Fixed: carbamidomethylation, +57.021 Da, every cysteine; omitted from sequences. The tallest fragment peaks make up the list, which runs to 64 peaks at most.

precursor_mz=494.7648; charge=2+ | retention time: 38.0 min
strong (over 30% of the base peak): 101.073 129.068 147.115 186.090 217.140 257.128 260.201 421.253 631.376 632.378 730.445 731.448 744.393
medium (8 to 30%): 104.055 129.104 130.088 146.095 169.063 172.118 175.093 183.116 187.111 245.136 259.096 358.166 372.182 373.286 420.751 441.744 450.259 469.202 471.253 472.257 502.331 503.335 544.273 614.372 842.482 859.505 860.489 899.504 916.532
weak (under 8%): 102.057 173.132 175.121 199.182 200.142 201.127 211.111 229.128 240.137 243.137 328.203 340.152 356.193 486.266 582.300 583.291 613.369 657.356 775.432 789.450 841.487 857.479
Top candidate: MLSITHMR, probability 0.90
PTMs: none
Elemental formula: C41H73N13O11S2
Monoisotopic mass: 987.4994 Da
Mass error: +15.8 ppm
Share of listed intensity explained: 12%
Backbone bonds with an ion: 5 of 7
Order not shown by the fragments: T5-M7
Fragment matches:
  175.121 y1+
  544.273 y4+
  657.356 y5+
  744.393 y6+
  857.479 y7+
  245.136 b2+
  217.140 a2+
  104.055 Imm-M
Likely co-fragmented peptide: AGQVEEIIK, 2+, precursor 493.79. Ions: b2+ 129.068, y1+ 147.115, b3+ 257.128, y2+ 260.201, y3+ 373.286, y4+ 502.331, y5+ 631.376, y6+ 730.445

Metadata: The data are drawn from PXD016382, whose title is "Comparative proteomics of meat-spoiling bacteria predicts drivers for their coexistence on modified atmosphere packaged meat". Recorded for this sample: material: bacterial cells; medium: meat simulation medium; time: exponential growth phase. The sample was digested using trypsin. Run on Q Exactive HF-X, fragmented with HCD.